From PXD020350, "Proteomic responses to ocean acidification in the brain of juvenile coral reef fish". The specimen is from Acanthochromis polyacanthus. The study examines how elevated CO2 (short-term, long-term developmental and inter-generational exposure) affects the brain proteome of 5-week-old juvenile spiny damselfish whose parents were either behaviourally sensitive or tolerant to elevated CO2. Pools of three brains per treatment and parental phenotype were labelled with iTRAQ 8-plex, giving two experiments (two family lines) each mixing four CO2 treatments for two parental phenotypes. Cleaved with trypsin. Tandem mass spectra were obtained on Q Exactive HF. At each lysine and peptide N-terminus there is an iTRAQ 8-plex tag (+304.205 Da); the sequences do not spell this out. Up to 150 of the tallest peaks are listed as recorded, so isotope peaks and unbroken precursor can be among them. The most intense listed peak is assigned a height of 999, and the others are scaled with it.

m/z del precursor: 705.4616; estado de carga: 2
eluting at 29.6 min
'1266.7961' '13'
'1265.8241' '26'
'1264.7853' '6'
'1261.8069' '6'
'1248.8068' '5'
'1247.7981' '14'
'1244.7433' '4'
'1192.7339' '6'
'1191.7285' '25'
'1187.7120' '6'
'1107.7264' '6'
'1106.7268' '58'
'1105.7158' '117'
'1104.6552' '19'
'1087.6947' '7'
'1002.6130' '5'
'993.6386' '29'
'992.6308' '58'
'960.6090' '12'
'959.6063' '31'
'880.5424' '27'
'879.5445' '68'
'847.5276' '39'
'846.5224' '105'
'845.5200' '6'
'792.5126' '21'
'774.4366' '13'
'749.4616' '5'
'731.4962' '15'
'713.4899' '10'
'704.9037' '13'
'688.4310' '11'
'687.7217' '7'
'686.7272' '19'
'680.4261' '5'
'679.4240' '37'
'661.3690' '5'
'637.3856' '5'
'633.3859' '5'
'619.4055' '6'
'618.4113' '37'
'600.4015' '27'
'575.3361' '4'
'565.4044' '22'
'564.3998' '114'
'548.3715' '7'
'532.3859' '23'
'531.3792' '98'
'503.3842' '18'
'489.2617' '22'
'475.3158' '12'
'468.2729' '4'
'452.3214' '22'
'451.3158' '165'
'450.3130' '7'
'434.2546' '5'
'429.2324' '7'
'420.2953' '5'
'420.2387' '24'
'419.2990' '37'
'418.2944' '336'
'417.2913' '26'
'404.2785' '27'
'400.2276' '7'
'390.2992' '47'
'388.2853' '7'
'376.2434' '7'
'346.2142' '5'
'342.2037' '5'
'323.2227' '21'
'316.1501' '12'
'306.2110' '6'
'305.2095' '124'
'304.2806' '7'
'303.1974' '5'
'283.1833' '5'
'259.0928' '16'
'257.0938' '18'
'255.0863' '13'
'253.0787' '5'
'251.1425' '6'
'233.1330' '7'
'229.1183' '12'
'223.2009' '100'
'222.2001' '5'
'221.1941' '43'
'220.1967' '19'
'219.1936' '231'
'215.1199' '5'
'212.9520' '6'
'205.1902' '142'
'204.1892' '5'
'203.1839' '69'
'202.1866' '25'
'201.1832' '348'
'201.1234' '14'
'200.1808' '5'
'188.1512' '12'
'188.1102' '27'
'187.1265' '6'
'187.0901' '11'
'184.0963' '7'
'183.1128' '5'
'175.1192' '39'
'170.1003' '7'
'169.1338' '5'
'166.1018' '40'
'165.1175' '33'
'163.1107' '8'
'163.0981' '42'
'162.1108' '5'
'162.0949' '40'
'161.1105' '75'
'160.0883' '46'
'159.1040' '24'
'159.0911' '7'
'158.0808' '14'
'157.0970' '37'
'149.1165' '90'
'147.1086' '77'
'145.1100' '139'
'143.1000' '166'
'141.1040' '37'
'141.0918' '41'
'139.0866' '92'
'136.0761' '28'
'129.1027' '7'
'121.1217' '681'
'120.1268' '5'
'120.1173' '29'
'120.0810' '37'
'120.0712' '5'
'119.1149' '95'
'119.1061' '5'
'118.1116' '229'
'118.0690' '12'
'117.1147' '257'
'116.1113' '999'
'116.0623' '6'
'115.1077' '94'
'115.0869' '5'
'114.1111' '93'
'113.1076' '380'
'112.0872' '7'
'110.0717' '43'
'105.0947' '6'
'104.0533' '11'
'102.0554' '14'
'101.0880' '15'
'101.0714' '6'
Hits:
  LISLDIK	high, 95%
Molecular formula: C51[13C]14H116N14[15N]2O17; Calculated monoisotopic mass: 1408.9115 Da; Error: -2.0 ppm; Matched intensity: 59%; Backbone bonds with an ion: 6 of 6; Measured neutral mass: 1408.909 Da; Order not fixed by the main ion series: none
Labelled peaks:
451.3158  y1 +K
564.3998  y2 +I
679.4240  y3 +D
792.5126  y4 +L
879.5445  y5 +S
992.6308  y6 +I
418.2944  b1 +L
531.3792  b2 +I
618.4113  b3 +S
731.4962  b4 +L
846.5224  b5 +D
959.6063  b6 +I
600.4015  b3-H2O
713.4899  b4-H2O
390.2992  a1
503.3842  a2
316.1501  int SLD
342.2037  int LDI
429.2324  int ISLD
305.2095  cleaved tag
113.1076  reporter ion
114.1111  reporter ion
115.1077  reporter ion
116.1113  reporter ion
117.1147  reporter ion
118.1116  reporter ion
119.1061  reporter ion
119.1149  reporter ion
120.1173  reporter ion
121.1217  reporter ion
306.2110  cleaved tag iso1
419.2990  b1 iso1
452.3214  y1 iso1
532.3859  b2 iso1
565.4044  y2 iso1
680.4261  y3 iso1
847.5276  b5 iso1
880.5424  y5 iso1
960.6090  b6 iso1
993.6386  y6 iso1